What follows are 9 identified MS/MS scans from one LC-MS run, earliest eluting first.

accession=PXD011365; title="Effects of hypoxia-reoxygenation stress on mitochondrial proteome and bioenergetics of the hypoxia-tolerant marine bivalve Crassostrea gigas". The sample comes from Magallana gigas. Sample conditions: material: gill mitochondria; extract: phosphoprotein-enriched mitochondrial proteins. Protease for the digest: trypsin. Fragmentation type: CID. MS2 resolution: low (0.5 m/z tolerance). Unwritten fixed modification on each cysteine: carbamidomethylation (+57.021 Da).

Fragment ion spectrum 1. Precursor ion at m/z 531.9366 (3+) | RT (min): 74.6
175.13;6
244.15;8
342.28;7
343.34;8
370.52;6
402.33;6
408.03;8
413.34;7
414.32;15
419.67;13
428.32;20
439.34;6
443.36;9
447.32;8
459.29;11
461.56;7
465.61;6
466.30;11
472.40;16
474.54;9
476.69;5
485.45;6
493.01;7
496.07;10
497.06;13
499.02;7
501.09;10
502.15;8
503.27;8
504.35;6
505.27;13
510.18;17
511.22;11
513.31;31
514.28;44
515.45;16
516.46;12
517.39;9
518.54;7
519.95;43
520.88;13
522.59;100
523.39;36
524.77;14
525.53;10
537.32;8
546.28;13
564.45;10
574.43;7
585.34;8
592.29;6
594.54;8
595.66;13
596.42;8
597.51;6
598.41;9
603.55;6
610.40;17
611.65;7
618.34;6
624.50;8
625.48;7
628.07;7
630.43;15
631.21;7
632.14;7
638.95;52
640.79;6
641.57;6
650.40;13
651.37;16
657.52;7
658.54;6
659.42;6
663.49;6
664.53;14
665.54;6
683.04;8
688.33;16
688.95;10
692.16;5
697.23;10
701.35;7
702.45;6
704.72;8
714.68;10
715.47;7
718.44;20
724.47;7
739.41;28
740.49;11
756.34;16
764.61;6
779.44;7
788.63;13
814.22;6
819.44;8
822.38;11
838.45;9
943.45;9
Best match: NAQTMPLVEYTAQK
Est. probability: 0.90
Calculated monoisotopic mass: 1592.7868 Da; Matched intensity: 10%; Cleavages seen: 5 of 13; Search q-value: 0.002; Observed mass: 1592.788 Da
Annotated peaks:
- b8++, 428.32
- y4, 447.32
- y9++, 524.77
- b5, 546.28
- y5, 610.40
- y6, 739.41
- b7, 756.34
- y7, 838.45

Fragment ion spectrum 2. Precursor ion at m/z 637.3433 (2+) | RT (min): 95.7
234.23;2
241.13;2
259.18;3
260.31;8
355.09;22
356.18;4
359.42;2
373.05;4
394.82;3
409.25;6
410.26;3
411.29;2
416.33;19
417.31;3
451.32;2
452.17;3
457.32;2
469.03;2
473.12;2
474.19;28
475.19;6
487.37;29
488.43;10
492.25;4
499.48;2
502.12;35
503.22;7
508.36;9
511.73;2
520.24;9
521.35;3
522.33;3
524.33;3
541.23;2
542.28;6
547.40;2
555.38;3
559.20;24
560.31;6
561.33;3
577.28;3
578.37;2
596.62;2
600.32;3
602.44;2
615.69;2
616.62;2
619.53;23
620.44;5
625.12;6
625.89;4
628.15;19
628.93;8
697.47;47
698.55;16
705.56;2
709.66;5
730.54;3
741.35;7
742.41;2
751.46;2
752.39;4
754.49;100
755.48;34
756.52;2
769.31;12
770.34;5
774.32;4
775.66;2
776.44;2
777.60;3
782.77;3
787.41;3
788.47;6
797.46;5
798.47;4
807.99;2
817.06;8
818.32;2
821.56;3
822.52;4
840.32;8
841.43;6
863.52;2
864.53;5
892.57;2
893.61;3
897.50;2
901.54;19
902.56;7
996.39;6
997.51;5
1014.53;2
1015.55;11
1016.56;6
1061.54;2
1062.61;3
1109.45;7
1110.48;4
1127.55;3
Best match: EENFGPIAGVIK
Est. probability: 0.99
Calculated monoisotopic mass: 1272.6714 Da; Matched intensity: 61%; Cleavages seen: 8 of 11; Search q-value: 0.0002; Observed mass: 1272.672 Da
Annotated peaks:
- b2-H2O, 241.13
- b2, 259.18
- y2, 260.31
- b3-H2O, 355.09
- y4, 416.33
- y4 iso1, 417.31
- y5, 487.37
- y5 iso1, 488.43
- a4, 492.25
- b4-H2O, 502.12
- y10++, 508.36
- b4, 520.24
- b4 iso1, 521.35
- b5-H2O, 559.20
- b5, 577.28
- parent-H2O++, 628.15
- y7, 697.47
- y7 iso1, 698.55
- y8, 754.49
- y8 iso1, 755.48
- b7-H2O, 769.31
- b7, 787.41
- b8-H2O, 840.32
- b9-H2O, 897.50
- y9, 901.54
- y9 iso1, 902.56
- b10, 1014.53
- y10, 1015.55
- y10 iso1, 1016.56
- b11, 1127.55

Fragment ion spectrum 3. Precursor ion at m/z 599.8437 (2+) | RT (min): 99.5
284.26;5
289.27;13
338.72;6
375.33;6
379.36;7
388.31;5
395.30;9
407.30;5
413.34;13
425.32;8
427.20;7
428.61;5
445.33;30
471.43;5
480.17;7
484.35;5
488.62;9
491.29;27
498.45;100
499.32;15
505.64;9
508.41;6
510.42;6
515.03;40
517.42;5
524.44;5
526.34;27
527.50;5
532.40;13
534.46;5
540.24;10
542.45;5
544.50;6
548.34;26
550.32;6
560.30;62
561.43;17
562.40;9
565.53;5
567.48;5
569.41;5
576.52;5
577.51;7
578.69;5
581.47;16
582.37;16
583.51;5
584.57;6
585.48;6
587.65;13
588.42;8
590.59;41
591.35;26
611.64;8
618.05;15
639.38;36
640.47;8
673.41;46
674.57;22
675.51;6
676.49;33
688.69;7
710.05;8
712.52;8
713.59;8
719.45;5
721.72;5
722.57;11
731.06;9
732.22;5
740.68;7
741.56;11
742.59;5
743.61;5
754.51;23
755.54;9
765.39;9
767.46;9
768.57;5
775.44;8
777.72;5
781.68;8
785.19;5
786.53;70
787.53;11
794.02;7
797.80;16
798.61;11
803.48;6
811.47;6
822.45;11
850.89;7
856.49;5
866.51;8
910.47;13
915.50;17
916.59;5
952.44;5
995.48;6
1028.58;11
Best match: VALELLDGVNR
Est. probability: 0.99
Calculated monoisotopic mass: 1197.6717 Da; Matched intensity: 43%; Cleavages seen: 8 of 10; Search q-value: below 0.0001; Observed mass: 1197.673 Da
Annotated peaks:
- b3, 284.26
- y2, 289.27
- y3, 388.31
- b4-H2O, 395.30
- b4, 413.34
- y4, 445.33
- b5-H2O, 508.41
- y9++, 515.03
- b5, 526.34
- b5 iso1, 527.50
- y5, 560.30
- y5 iso1, 561.43
- parent-H2O++, 590.59
- b6, 639.38
- b6 iso1, 640.47
- y6, 673.41
- y6 iso1, 674.57
- b7, 754.51
- b7 iso1, 755.54
- y7, 786.53
- y7 iso1, 787.53
- b8, 811.47
- b9, 910.47
- y8, 915.50
- y8 iso1, 916.59
- y9, 1028.58

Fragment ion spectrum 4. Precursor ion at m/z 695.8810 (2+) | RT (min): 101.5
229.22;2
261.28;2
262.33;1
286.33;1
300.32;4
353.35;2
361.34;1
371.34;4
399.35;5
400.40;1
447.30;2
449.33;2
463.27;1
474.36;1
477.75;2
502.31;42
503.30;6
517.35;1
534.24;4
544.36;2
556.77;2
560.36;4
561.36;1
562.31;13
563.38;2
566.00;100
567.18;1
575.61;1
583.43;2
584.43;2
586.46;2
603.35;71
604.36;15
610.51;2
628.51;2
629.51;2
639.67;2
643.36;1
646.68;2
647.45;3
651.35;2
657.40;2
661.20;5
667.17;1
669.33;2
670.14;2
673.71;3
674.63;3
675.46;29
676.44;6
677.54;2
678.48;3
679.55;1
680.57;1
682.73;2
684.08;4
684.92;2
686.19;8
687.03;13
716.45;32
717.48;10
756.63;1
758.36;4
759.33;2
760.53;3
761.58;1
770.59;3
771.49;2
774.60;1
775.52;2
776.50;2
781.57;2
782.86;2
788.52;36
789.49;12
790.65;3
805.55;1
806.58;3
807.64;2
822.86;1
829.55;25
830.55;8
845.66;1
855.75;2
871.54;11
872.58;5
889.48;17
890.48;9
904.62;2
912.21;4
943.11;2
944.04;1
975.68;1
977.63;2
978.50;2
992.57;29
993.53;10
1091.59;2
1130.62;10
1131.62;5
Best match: LDAVYLITPTER
Est. probability: 0.99
Calculated monoisotopic mass: 1389.7504 Da; Matched intensity: 63%; Cleavages seen: 7 of 11; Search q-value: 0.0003; Observed mass: 1389.747 Da
Annotated peaks:
- b2, 229.22
- b3, 300.32
- a4, 371.34
- b4, 399.35
- b4 iso1, 400.40
- y4, 502.31
- y4 iso1, 503.30
- a5, 534.24
- b5, 562.31
- b5 iso1, 563.38
- y5, 603.35
- y5 iso1, 604.36
- a6, 647.45
- b6, 675.46
- b6 iso1, 676.44
- parent-H2O++, 687.03
- y6, 716.45
- y6 iso1, 717.48
- a7, 760.53
- b7-H2O, 770.59
- b7-H2O iso1, 771.49
- b7, 788.52
- b7 iso1, 789.49
- y7, 829.55
- y7 iso1, 830.55
- b8-H2O, 871.54
- b8-H2O iso1, 872.58
- b8, 889.48
- b8 iso1, 890.48
- y8, 992.57
- y8 iso1, 993.53

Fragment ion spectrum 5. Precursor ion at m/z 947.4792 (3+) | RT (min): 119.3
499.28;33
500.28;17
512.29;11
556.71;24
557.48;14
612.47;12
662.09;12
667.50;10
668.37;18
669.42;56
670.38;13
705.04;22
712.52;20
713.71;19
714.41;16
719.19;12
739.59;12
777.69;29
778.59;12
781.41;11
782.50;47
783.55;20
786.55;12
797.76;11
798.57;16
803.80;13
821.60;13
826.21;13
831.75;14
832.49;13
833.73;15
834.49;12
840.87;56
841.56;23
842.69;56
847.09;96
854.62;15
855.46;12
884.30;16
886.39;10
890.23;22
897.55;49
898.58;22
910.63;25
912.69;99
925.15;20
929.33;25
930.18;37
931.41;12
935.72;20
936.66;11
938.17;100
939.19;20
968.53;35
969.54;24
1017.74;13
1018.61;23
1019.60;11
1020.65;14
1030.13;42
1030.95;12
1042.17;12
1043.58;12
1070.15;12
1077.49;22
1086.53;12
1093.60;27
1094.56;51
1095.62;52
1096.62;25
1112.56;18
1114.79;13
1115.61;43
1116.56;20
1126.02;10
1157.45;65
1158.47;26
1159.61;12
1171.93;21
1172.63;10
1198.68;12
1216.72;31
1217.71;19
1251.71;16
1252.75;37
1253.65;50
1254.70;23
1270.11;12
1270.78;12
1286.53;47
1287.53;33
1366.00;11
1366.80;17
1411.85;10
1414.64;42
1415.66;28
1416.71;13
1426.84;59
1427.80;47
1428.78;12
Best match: (+42.01)-MEPQQETRDEKPLTFADIGIPTGPK
Est. probability: 0.99
Calculated monoisotopic mass: 2839.4062 Da; Matched intensity: 39%; Cleavages seen: 14 of 24; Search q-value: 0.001; Observed mass: 2839.416 Da
Annotated peaks:
- y5, 499.28
- y6, 612.47
- y7, 669.42
- y7 iso1, 670.38
- y8, 782.50
- y8 iso1, 783.55
- y16++, 842.69
- y23+++, 847.09
- b7, 886.39
- y9, 897.55
- y9 iso1, 898.58
- y10, 968.53
- y10 iso1, 969.54
- b17++, 1030.13
- b18++, 1086.53
- y11, 1115.61
- y11 iso1, 1116.56
- b9 or y21++, 1157.45
- y12, 1216.72
- y12 iso1, 1217.71
- b22++, 1270.78
- b10, 1286.53
- b10 iso1, 1287.53
- b11, 1414.64
- b11 iso1, 1415.66
- y14, 1426.84
- y14 iso1, 1427.80

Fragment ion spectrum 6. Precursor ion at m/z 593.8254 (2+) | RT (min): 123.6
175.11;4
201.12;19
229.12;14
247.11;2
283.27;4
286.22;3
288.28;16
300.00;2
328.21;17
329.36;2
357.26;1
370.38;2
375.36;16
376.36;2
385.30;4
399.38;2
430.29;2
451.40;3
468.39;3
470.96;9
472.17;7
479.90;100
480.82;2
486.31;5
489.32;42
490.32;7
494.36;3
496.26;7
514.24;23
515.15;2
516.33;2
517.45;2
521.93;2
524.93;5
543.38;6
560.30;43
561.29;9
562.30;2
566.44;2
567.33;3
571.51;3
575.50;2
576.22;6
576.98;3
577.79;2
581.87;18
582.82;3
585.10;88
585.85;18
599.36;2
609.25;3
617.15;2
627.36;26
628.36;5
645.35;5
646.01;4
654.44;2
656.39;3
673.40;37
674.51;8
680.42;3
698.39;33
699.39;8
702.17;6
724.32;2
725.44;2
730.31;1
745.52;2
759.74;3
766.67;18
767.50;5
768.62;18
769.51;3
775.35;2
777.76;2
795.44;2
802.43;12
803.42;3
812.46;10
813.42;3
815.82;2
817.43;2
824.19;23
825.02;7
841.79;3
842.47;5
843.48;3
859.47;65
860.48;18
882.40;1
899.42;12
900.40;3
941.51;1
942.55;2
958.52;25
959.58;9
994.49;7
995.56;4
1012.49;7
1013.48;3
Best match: DIVGELANSIR
Est. probability: 0.99
Calculated monoisotopic mass: 1185.6354 Da; Matched intensity: 76%; Cleavages seen: 9 of 10; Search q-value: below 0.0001; Observed mass: 1185.636 Da
Annotated peaks:
- y1, 175.11
- a2, 201.12
- b2, 229.12
- y2, 288.28
- b3, 328.21
- y3, 375.36
- y3 iso1, 376.36
- b4, 385.30
- y9-H2O++, 470.96
- y9++, 479.90
- y4, 489.32
- y4 iso1, 490.32
- b5-H2O, 496.26
- b5, 514.24
- b5 iso1, 515.15
- y5-NH3, 543.38
- y5, 560.30
- y5 iso1, 561.29
- parent-H2O++, 585.10
- b6-H2O, 609.25
- b6, 627.36
- b6 iso1, 628.36
- y6-NH3, 656.39
- y6, 673.40
- y6 iso1, 674.51
- b7-H2O, 680.42
- b7, 698.39
- b7 iso1, 699.39
- b8-NH3, 795.44
- y7, 802.43
- y7 iso1, 803.42
- b8, 812.46
- b8 iso1, 813.42
- y8-NH3, 842.47
- y8-NH3 iso1, 843.48
- y8, 859.47
- y8 iso1, 860.48
- b9, 899.42
- b9 iso1, 900.40
- y9, 958.52
- y9 iso1, 959.58
- b10-H2O, 994.49
- b10, 1012.49
- b10 iso1, 1013.48

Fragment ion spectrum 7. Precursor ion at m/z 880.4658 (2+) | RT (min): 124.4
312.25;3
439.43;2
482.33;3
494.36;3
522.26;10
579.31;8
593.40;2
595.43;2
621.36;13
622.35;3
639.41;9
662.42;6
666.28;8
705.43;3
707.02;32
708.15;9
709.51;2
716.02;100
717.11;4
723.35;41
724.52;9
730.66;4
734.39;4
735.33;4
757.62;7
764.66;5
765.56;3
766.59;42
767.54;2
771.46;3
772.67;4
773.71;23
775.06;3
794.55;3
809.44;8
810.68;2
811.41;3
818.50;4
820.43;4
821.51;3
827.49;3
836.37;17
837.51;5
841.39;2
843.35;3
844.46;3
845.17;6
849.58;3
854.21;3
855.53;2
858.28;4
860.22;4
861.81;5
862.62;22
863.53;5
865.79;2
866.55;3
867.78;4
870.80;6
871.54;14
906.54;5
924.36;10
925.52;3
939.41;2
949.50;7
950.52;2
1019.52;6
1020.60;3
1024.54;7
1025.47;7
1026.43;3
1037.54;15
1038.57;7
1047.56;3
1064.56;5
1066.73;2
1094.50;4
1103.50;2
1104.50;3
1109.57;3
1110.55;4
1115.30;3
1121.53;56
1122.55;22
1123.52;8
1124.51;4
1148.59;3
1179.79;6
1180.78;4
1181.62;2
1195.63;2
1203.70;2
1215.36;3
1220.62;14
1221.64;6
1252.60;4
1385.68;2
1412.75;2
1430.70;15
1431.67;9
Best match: EVTPLVGDLIGSGNFNK
Est. probability: 0.99
Calculated monoisotopic mass: 1758.9152 Da; Matched intensity: 64%; Cleavages seen: 10 of 16; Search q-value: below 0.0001; Observed mass: 1758.917 Da
Annotated peaks:
- y4 or b5-H2O, 522.26
- y5, 579.31
- b6-H2O, 621.36
- b6, 639.41
- y6, 666.28
- y14-H2O++, 707.02
- y14++, 716.02
- y7, 723.35
- y7 iso1, 724.52
- y15++, 766.59
- b8, 811.41
- y8, 836.37
- y8 iso1, 837.51
- parent-H2O++, 871.54
- b9-H2O, 906.54
- b9, 924.36
- b9 iso1, 925.52
- y9, 949.50
- y9 iso1, 950.52
- b10-H2O, 1019.52
- b10-H2O iso1, 1020.60
- b10, 1037.54
- b10 iso1, 1038.57
- y10, 1064.56
- b11, 1094.50
- y11-H2O, 1103.50
- y11-NH3, 1104.50
- y11, 1121.53
- y11 iso1, 1122.55
- b12, 1181.62
- y12, 1220.62
- y12 iso1, 1221.64
- y14-H2O, 1412.75
- y14, 1430.70
- y14 iso1, 1431.67

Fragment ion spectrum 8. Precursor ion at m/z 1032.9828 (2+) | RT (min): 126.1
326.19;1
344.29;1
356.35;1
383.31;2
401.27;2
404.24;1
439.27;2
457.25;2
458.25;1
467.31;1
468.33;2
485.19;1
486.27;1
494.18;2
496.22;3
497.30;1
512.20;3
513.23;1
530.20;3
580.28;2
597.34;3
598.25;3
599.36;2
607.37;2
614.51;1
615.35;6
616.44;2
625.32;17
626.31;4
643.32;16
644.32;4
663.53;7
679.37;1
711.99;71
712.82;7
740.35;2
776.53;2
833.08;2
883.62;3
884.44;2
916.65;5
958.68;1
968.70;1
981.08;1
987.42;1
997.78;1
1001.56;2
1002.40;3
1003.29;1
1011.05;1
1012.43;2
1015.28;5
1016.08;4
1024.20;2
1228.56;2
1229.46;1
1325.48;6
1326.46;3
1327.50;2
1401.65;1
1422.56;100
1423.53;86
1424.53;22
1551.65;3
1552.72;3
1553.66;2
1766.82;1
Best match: LWTLEPPPECYFQCPK
Est. probability: 0.99
Calculated monoisotopic mass: 2063.9485 Da; Matched intensity: 74%; Cleavages seen: 6 of 15; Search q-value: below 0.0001; Observed mass: 2063.951 Da
Annotated peaks:
- b4-H2O, 496.22
- b4-H2O iso1, 497.30
- a5, 615.35
- b5-H2O, 625.32
- b5, 643.32
- b5 iso1, 644.32
- y10++, 663.53
- y11++, 711.99
- y14++, 883.62
- y7, 1002.40
- y7 iso1, 1003.29
- y9, 1228.56
- y9 iso1, 1229.46
- y10, 1325.48
- y10 iso1, 1326.46
- y11, 1422.56
- y11 iso1, 1423.53
- y12, 1551.65
- y12 iso1, 1552.72

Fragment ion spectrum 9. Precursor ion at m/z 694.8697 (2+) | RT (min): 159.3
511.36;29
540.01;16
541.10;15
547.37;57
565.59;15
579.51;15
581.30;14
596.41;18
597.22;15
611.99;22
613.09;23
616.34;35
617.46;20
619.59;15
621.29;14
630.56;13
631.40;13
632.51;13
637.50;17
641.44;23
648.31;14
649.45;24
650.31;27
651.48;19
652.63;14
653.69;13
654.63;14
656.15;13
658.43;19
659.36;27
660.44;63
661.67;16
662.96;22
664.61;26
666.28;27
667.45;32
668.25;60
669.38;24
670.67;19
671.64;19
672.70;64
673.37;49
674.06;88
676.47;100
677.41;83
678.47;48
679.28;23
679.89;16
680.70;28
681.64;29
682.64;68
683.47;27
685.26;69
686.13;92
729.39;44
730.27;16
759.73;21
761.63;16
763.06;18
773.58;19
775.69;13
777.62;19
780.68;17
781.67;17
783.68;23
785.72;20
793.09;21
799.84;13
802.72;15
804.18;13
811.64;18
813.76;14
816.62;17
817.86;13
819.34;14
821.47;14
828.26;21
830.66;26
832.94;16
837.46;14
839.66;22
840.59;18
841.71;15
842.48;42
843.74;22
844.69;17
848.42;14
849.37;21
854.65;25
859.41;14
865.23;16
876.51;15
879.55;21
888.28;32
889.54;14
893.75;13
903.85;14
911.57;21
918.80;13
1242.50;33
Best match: (-17.03)-QFLEDIISDVVK
Est. probability: 0.90
Calculated monoisotopic mass: 1387.7235 Da; Matched intensity: 14%; Cleavages seen: 3 of 11; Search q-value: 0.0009; Observed mass: 1387.725 Da
Annotated peaks:
- y5, 547.37
- b5, 616.34
- y6, 660.44
- parent-H2O++, 686.13
- b6, 729.39
- b6 iso1, 730.27
- y7, 773.58
- b7, 842.48